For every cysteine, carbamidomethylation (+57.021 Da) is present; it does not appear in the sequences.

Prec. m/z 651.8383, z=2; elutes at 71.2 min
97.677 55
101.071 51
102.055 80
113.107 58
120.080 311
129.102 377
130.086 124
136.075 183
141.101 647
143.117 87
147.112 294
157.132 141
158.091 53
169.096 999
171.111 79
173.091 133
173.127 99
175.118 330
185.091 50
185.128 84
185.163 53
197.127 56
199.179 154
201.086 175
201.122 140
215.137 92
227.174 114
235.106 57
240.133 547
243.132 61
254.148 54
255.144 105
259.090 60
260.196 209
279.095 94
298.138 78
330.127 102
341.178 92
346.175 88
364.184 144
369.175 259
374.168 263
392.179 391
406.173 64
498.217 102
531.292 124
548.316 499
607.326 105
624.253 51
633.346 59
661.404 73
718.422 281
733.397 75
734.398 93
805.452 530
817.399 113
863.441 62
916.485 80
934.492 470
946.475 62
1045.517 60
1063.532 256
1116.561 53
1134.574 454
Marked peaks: 169.096 b2; 141.101 a2; 240.133 b3; 805.452 y7; 548.316 y4; 934.492 y8; 1134.574 y10; 175.118 y1; 718.422 y6; 369.175 b4; 1063.532 y9; 136.075 imm Y; 201.086 int(AE); 173.091 int(AE-CO); 531.292 y4-NH3; 330.127 int(AEE); 498.217 b5; 341.178 a4; 143.117 int(GL-CO); 102.055 imm E; 916.485 y8-H2O; 171.111 int(GL); 661.404 y5; 259.090 int(EE); 1045.517 y9-H2O; 1116.561 y10-H2O; 158.091 y1-NH3; 624.253 b7-H2O
Shortlist:
1) [+26.0157]-AAAEESGLPLYR (0.85)
Calculated mass: 1301.6616 Da
Precursor error: +0.4 ppm
Bond coverage: 8 of 11
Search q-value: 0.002
Order taken from the database: A1-A2, P9-Y11

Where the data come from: Digestion enzyme: trypsin. Fragment spectra were generated by HCD and measured on Q Exactive Plus.